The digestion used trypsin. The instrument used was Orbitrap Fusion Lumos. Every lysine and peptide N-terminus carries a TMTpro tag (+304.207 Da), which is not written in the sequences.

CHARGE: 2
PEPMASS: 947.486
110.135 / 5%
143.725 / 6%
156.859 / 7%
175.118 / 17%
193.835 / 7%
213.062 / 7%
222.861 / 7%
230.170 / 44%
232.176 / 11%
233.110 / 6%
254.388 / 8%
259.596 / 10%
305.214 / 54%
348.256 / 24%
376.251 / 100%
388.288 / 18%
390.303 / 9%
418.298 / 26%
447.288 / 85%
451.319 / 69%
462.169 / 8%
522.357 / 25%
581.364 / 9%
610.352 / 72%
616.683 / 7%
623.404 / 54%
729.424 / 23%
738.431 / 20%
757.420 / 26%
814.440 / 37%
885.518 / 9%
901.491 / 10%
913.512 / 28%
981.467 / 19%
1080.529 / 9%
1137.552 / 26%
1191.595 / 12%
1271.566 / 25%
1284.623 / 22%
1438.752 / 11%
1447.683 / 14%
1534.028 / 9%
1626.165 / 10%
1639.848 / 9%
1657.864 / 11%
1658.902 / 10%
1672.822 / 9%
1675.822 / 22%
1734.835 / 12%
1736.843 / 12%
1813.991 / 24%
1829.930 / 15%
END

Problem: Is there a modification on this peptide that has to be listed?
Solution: Yes, specifically phosphorylation on Y7.

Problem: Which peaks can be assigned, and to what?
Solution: 451.319: y1+, 522.357: y2+, 623.404: y3+, 738.431: y4+, 981.467: y5+, 1080.529: y6+, 1137.552: y7+, 1284.623: y8+, 1447.683: y9+, 376.251: b1+, 447.288: b2+, 610.352: b3+, 757.420: b4+, 814.440: b5+, 913.512: b6+, 1271.566: b8+, 348.256: a1+, 729.424: a4+, 885.518: a6+, 305.214: whole tag

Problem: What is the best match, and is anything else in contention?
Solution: AAYFGVY(+79.97)DTAK
Conf.: 0.99
Close rivals: none found

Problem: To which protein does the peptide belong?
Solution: ADP/ATP translocase 1 (Slc25a4, P48962), residues 189 to 199.

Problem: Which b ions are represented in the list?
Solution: b1, b2, b3, b4, b5, b6 and b8.